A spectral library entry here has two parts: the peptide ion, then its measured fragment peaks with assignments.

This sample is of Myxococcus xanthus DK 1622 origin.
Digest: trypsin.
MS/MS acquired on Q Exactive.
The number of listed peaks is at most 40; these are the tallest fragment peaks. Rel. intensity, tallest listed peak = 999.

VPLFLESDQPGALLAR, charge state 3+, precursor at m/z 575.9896
120.081 132 F immonium
129.102 66
133.086 397
155.081 69 internal PG
169.133 56 a2
173.128 54
175.119 179 y1
177.111 137
197.128 102 b2
203.065 70 internal SD
211.144 135 internal PL
226.118 135 internal QP
227.618 53
244.092 58 internal DQ
246.156 127 y2
256.153 141
257.184 132
258.168 179
284.185 540
326.153 121
339.200 50 internal PGAL
349.222 537 y7^2+
358.210 176 internal PLF
359.242 219 y3
364.110 51
457.281 65 b4
471.295 132 internal PLFL
472.326 251 y4
486.231 71
542.366 59 a5
543.359 203 y5
570.362 185 b5
600.388 598 y6
601.383 62
697.435 999 y7
699.407 156 b6
731.404 124
901.466 211 b8
918.491 141
1029.509 53
Probability correct: 0.99

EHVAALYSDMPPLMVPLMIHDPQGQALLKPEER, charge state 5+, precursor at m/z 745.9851
304.161 201 y2
342.183 437 internal PLM
366.177 216 b3
437.213 152 b4
441.252 222 internal PLMV
490.241 164 b5-H2O
508.252 310 b5
530.258 497 y4
538.309 233 internal PPLMV
621.337 724 b6
622.833 249
653.105 719
653.355 999
658.357 152 y5
683.379 647 y12^2+
691.372 232 y18^3+
707.353 170 internal PLMIHD
724.398 138 y19^3+
740.890 177 y13^2+
771.433 210 y6
777.346 175
784.394 261 b7
809.423 236 y14^2+
838.452 213
841.429 154
841.930 358
842.430 405
863.449 151
870.471 621 y23^3+
871.461 452
879.477 155
920.484 151
968.442 183 b9-H2O
986.458 881 b9
992.558 149
1036.556 665 y18^2+
1117.498 375 b10
1165.513 134
1244.656 138
1365.750 369 y12
Probability correct: 0.99